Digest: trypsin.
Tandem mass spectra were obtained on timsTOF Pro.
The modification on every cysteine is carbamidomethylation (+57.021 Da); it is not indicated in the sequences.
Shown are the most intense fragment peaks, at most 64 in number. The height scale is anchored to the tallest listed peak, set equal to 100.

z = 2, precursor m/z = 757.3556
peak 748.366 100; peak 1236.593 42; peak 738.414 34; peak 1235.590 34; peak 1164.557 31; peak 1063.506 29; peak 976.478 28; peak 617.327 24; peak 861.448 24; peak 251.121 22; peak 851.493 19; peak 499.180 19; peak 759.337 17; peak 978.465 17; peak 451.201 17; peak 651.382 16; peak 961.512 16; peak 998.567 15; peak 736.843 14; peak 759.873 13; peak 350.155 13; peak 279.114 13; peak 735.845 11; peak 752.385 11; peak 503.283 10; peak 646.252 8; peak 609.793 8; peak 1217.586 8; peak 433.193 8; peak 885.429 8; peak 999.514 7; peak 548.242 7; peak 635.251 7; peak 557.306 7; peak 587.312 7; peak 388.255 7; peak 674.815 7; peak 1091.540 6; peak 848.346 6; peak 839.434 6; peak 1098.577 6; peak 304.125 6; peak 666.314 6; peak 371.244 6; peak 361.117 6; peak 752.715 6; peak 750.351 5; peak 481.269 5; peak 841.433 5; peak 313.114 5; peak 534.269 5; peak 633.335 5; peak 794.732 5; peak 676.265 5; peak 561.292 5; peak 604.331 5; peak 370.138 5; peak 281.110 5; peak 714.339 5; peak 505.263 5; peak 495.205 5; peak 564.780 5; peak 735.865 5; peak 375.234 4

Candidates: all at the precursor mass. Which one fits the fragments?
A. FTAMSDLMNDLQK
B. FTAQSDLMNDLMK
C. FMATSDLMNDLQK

C, peptide FMATSDLMNDLQK.

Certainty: near certain
Explained peaks: 388.255 y3, 503.283 y4, 617.327 y5, 748.366 y6, 861.448 y7, 976.478 y8, 1063.506 y9, 1164.557 y10, 1235.590 y11, 279.114 b2, 350.155 b3, 451.201 b4, 1217.586 y11-H2O, 609.793 y11-NH3++, 674.815 y12-H2O++, 433.193 b4-H2O, 635.251 b6-H2O, 251.121 a2, 361.117 internal MND, 1236.593 y11 isotope